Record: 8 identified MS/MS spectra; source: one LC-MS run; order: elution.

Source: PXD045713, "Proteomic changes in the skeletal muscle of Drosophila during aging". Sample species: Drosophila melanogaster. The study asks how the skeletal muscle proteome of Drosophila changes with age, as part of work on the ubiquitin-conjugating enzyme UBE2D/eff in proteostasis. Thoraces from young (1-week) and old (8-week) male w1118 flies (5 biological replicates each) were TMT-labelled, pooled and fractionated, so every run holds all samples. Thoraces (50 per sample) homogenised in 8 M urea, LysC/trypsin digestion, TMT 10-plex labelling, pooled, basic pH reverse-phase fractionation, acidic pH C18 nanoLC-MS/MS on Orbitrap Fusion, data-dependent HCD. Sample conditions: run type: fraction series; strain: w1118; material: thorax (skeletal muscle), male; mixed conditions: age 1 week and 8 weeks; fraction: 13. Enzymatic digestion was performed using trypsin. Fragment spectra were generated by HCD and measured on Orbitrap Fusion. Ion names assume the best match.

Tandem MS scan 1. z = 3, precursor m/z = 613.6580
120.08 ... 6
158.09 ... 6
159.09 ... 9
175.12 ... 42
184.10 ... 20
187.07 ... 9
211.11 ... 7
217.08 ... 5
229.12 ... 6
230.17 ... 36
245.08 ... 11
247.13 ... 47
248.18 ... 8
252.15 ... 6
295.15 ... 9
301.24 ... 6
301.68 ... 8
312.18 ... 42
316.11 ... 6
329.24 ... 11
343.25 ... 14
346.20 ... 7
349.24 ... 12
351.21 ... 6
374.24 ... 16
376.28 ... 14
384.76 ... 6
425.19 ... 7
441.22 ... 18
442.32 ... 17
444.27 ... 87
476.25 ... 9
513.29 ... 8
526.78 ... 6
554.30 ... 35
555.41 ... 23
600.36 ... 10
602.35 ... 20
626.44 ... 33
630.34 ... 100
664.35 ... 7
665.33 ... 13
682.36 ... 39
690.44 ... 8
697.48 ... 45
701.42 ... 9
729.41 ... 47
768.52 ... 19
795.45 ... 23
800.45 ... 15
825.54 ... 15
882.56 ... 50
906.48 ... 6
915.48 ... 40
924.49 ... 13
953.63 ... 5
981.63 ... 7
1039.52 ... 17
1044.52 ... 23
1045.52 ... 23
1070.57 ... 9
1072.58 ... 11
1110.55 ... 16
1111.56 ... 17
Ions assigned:
175.12,y1+
312.18,y2+
441.22,y3+
554.30,y4+
682.36,y5+
795.45,y6+
924.49,y7+
1039.52,y8+
1110.55,y9+
329.24,b1+
444.27,b2+
630.34,b3+
729.41,b4+
800.45,b5+
915.48,b6+
1044.52,b7+
158.09,y1-NH3+
295.15,y2-NH3+
664.35,y5-H2O+
665.33,y5-NH3+
906.48,y7-H2O+
301.24,a1+
602.35,a3+
701.42,a4+
187.07,internal AD
217.08,internal DE-CO
245.08,internal DE
316.11,internal ADE
159.09,immonium W
230.17,intact tag
1045.52,b7+ 13C
1111.56,y9+ 13C
Putative IDs:
1. (+229.16)-VDWVADELQLEHR (very strong, 99%)
Explained intensity: 62% | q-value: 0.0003

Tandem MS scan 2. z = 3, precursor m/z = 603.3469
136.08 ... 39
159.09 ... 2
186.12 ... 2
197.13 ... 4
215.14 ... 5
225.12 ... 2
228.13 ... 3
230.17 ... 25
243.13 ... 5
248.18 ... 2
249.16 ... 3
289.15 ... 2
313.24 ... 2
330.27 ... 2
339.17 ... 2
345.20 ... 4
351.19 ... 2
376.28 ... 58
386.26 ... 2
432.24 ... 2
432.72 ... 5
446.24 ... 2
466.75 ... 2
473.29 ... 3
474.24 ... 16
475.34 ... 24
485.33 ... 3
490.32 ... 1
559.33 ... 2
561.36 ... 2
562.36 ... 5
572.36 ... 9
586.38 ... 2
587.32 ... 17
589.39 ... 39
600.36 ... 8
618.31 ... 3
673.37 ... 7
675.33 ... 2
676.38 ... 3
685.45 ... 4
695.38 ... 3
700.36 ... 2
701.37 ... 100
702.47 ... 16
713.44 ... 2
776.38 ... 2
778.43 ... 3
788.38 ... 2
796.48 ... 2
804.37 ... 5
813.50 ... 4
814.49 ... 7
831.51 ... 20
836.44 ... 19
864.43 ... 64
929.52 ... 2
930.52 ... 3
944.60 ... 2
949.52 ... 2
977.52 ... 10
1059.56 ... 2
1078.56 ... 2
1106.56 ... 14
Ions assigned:
376.28,y1+
475.34,y2+
589.39,y3+
702.47,y4+
831.51,y5+
944.60,y6+
345.20,b1+
474.24,b2+
587.32,b3+
701.37,b4+
864.43,b5+
977.52,b6+
1106.56,b7+
572.36,y3-NH3+
685.45,y4-NH3+
813.50,y5-H2O+
814.49,y5-NH3+
446.24,a2+
559.33,a3+
673.37,a4+
836.44,a5+
949.52,a6+
1078.56,a7+
215.14,internal EL-CO
225.12,internal EL-H2O
228.13,internal LN
243.13,internal EL
136.08,immonium Y
230.17,intact tag
Putative IDs:
1. (+229.16)-DELNYIELNVK(+229.16) (very strong, 99%)
Explained intensity: 85% | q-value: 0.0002

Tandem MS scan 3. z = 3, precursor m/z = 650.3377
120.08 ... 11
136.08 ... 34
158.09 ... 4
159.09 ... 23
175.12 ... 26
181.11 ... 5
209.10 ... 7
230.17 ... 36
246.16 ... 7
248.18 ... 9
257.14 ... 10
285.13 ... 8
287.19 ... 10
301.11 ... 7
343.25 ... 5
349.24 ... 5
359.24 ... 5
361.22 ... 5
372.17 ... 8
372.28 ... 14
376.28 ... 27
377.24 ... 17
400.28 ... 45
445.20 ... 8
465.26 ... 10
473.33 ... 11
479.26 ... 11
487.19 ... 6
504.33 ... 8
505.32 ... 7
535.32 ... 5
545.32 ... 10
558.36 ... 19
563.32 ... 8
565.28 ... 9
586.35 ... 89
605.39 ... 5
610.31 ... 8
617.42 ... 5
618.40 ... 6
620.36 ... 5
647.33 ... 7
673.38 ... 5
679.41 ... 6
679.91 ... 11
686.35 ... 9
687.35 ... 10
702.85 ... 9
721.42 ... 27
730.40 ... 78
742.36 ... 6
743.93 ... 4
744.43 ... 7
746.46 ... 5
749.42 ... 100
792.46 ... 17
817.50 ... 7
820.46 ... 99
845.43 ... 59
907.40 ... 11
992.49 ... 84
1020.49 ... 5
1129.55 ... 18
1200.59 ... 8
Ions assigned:
175.12,y1+
246.16,y2+
359.24,y3+
545.32,y4+
673.38,y5+
730.40,y6+
845.43,y7+
992.49,y8+
1129.55,y9+
565.28,y9++
1200.59,y10+
287.19,b1+
400.28,b2+
586.35,b3+
749.42,b4+
820.46,b5+
479.26,b6++
610.31,b8++
702.85,b10++
158.09,y1-NH3+
372.28,a2+
558.36,a3+
721.42,a4+
792.46,a5+
181.11,internal AH-CO
209.10,internal AH
257.14,internal HF-CO
285.13,internal HF
301.11,internal DGQ
372.17,internal YAH
487.19,internal DGQW
120.08,immonium F
136.08,immonium Y
159.09,immonium W
230.17,intact tag
Putative IDs:
1. (+229.16)-GLWYAHFDGQWIAR (very strong, 99%)
Explained intensity: 80% | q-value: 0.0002

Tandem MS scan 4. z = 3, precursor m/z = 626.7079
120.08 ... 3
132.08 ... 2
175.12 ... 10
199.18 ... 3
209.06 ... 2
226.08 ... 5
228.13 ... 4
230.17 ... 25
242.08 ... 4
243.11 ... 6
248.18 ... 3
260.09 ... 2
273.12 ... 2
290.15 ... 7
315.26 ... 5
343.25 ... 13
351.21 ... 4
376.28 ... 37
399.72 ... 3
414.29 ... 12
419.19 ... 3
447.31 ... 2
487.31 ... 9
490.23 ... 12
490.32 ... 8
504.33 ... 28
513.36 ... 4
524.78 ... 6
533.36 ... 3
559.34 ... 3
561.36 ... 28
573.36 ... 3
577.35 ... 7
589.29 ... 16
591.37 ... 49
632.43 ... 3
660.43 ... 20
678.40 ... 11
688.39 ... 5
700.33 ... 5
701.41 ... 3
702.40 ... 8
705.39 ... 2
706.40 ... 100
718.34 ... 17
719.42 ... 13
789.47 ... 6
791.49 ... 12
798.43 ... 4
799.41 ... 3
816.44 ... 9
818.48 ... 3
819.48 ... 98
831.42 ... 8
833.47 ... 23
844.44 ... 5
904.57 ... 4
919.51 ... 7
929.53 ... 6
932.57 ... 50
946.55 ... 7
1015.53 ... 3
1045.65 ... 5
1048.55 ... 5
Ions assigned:
376.28,y1+
504.33,y2+
591.37,y3+
719.42,y4+
833.47,y5+
946.55,y6+
343.25,b1+
490.32,b2+
577.35,b3+
706.40,b4+
819.48,b5+
932.57,b6+
1045.65,b7+
487.31,y2-NH3+
573.36,y3-H2O+
701.41,y4-H2O+
702.40,y4-NH3+
351.21,y4-H2O++
816.44,y5-NH3+
929.53,y6-NH3+
559.34,b3-H2O+
688.39,b4-H2O+
315.26,a1+
678.40,a4+
791.49,a5+
904.57,a6+
228.13,internal IN
243.11,internal NQ
120.08,immonium F
230.17,intact tag
Putative IDs:
1. (+229.16)-LFSEIIINQSQK(+229.16) (very strong, 99%)
Explained intensity: 72% | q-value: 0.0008

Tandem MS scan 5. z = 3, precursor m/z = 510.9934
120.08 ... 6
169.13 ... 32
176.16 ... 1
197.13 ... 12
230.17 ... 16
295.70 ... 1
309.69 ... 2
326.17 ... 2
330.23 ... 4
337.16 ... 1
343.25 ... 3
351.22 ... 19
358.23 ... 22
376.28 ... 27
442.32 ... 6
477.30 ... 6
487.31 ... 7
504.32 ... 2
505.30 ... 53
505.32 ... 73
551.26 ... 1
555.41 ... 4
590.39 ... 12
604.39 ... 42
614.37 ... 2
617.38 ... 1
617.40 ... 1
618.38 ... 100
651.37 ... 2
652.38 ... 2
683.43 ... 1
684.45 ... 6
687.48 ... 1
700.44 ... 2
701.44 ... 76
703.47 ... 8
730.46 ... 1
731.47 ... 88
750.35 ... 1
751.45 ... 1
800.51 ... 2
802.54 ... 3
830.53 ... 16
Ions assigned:
376.28,y1+
505.32,y2+
604.39,y3+
701.44,y4+
351.22,y4++
800.51,y5+
358.23,b1+
505.30,b2+
618.38,b3+
731.47,b4+
830.53,b5+
487.31,y2-H2O+
683.43,y4-H2O+
330.23,a1+
477.30,a2+
590.39,a3+
703.47,a4+
802.54,a5+
169.13,internal VP-CO
197.13,internal VP
326.17,internal PVE
120.08,immonium F
230.17,intact tag
Putative IDs:
1. (+229.16)-QFLLVPVEK(+229.16) (very strong, 99%)
Explained intensity: 94% | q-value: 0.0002

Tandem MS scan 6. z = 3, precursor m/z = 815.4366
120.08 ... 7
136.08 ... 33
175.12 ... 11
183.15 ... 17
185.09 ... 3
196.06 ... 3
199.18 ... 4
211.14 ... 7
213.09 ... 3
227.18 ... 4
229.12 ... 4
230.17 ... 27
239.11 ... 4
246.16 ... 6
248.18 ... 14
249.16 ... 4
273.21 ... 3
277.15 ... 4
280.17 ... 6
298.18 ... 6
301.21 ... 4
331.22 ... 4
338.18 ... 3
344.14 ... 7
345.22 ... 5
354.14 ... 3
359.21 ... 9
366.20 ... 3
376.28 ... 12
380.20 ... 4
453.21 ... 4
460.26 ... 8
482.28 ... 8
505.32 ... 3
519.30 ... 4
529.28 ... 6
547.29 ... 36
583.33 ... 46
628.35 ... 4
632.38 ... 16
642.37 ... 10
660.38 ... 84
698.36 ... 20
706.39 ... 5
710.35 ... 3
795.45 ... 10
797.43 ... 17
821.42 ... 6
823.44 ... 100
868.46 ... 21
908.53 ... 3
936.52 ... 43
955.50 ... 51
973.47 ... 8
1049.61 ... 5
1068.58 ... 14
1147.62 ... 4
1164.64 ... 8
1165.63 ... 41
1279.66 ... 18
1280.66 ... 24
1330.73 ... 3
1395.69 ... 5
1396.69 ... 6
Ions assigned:
175.12,y1+
246.16,y2+
345.22,y3+
482.28,y4+
583.33,y5+
698.36,y6+
797.43,y7+
868.46,y8+
955.50,y9+
1068.58,y10+
1165.63,y11+
1280.66,y12+
1395.69,y13+
359.21,b1+
460.26,b2+
547.29,b3+
660.38,b4+
823.44,b5+
936.52,b6+
1049.61,b7+
1164.64,b8+
1279.66,b9+
1147.62,y11-H2O+
529.28,b3-H2O+
642.37,b4-H2O+
331.22,a1+
519.30,a3+
632.38,a4+
795.45,a5+
908.53,a6+
183.15,internal PL-CO
185.09,internal DP-CO
199.18,internal LL-CO
211.14,internal PL
213.09,internal DP
227.18,internal LL
229.12,internal LD
239.11,internal TH
249.16,internal IY-CO
277.15,internal IY
280.17,internal PLS-H2O
298.18,internal PLS
338.18,internal THV
344.14,internal LDD
354.14,internal DTH
453.21,internal VDTH
136.08,immonium Y
230.17,intact tag
1396.69,y13+ 13C
Putative IDs:
1. (+229.16)-ETSIYLLDDPLSAVDTHVAR (very strong, 99%)
Explained intensity: 90% | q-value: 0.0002

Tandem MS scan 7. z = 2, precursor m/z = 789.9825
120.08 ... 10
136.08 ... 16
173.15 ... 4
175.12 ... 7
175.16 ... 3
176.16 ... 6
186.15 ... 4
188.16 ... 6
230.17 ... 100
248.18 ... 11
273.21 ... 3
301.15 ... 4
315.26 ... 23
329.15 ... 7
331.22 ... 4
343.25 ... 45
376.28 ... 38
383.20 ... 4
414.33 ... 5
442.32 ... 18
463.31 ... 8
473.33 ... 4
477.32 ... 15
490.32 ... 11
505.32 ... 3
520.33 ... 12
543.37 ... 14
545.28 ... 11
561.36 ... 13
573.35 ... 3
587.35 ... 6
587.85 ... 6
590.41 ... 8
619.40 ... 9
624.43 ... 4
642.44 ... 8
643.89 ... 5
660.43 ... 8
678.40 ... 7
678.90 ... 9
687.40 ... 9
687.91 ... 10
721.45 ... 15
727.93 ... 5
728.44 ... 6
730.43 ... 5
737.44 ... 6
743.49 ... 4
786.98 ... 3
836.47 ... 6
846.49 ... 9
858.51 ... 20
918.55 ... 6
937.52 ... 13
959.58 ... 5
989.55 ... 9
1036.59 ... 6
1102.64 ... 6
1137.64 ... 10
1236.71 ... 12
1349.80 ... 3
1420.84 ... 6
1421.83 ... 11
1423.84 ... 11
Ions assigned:
376.28,y1+
477.32,y2+
590.41,y3+
721.45,y4+
836.47,y5+
937.52,y6+
1036.59,y7+
1137.64,y8+
1236.71,y9+
343.25,b1+
442.32,b2+
543.37,b3+
642.44,b4+
743.49,b5+
858.51,b6+
989.55,b7+
1102.64,b8+
624.43,b4-H2O+
315.26,a1+
414.33,a2+
230.17,intact tag
Putative IDs:
1. (+229.16)-LVTVTDMLTK(+229.16) (very strong, 99%)
Explained intensity: 56% | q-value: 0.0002

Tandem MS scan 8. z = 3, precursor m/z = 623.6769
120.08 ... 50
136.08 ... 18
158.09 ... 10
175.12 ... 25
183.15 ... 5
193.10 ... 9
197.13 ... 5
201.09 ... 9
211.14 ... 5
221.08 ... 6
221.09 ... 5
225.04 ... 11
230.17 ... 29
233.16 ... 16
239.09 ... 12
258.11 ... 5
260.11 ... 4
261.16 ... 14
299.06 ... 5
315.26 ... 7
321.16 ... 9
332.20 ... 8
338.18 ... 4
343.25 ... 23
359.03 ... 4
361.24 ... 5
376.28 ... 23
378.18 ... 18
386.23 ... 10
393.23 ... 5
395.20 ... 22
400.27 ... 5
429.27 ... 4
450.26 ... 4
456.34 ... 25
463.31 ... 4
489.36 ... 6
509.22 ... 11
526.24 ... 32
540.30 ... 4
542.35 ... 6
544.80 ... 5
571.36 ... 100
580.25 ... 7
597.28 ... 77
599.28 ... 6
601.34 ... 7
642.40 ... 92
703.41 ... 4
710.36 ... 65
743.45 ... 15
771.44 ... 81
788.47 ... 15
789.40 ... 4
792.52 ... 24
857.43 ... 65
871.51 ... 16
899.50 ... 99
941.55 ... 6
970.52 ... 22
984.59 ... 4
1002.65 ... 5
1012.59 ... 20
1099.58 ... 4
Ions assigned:
175.12,y1+
338.18,y2+
395.20,y3+
526.24,y4+
597.28,y5+
710.36,y6+
857.43,y7+
970.52,y8+
343.25,b1+
456.34,b2+
571.36,b3+
642.40,b4+
771.44,b5+
899.50,b6+
1012.59,b7+
158.09,y1-NH3+
321.16,y2-NH3+
378.18,y3-NH3+
509.22,y4-NH3+
580.25,y5-NH3+
315.26,a1+
743.45,a5+
871.51,a6+
984.59,a7+
193.10,internal GY-CO
201.09,internal AE
221.09,internal GY
233.16,internal LF-CO
258.11,internal EQ
260.11,internal AMG
261.16,internal LF
332.20,internal FLA
120.08,immonium F
136.08,immonium Y
230.17,intact tag
Putative IDs:
1. (+229.16)-LLDAEQLFLAMGYR (very strong, 99%)
Explained intensity: 83% | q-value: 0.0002